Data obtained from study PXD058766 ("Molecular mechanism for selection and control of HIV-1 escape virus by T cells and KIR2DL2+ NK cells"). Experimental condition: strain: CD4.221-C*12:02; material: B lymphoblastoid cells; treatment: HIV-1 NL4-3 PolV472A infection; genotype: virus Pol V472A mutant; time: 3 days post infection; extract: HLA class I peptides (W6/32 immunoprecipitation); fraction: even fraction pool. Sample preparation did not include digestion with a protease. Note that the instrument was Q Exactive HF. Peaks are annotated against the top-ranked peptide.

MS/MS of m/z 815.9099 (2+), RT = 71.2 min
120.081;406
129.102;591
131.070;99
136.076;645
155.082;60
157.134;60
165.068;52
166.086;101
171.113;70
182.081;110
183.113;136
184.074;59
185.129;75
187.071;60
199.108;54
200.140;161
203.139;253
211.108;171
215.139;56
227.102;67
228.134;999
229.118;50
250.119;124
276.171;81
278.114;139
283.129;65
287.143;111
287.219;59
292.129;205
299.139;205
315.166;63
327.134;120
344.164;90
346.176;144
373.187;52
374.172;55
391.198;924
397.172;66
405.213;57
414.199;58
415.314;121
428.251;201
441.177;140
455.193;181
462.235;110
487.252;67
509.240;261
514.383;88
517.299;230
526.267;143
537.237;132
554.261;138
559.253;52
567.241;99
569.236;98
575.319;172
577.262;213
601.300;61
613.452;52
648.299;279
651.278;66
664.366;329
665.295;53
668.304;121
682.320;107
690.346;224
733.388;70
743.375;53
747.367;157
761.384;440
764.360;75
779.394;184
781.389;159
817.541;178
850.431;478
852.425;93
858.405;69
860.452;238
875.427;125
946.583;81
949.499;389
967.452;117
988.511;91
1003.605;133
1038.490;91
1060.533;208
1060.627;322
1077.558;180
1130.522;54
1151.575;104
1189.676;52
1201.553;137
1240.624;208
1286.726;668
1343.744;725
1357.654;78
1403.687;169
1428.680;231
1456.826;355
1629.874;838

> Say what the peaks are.
120.081 is immonium F, 136.076 is immonium Y, 171.113 is int VA, 185.129 is y2-H2O, 187.071 is int AD, 200.140 is a2, 203.139 is y2, 211.108 is b2-NH3, 228.134 is b2, 250.119 is int NY-CO, 276.171 is int FK, 278.114 is int NY, 292.129 is int YQ, 299.139 is int YY-CO, 315.166 is int KDA, 327.134 is int YY, 373.187 is b3-H2O, 374.172 is b3-NH3, 391.198 is b3, 414.199 is int QVAD, 428.251 is int KDAL, 441.177 is int NYY, 455.193 is int YYQ, 462.235 is int YQVA, 517.299 is y5, 526.267 is a4, 537.237 is b4-NH3, 554.261 is b4, 569.236 is int NYYQ, 664.366 is y6, 665.295 is b5-NH3, 682.320 is b5, 761.384 is y7-H2O, 764.360 is b6-NH3, 779.394 is y7, 781.389 is b6, 850.431 is y8, 852.425 is b7, 949.499 is y9, 967.452 is b8, 1060.533 is y10-NH3, 1077.558 is y10, 1240.624 is y11, 1357.654 is b11, 1403.687 is y12, 1428.680 is b12

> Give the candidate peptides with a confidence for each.
INYYQVADFKDALA
Assignment confidence: firm

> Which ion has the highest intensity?
m/z 228.134 represents b2, namely the first 2 residues (IN), charge 1+.

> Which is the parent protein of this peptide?
Ribonuclease T2 (RNASET2, O00584, Homo sapiens), residues 160 to 173.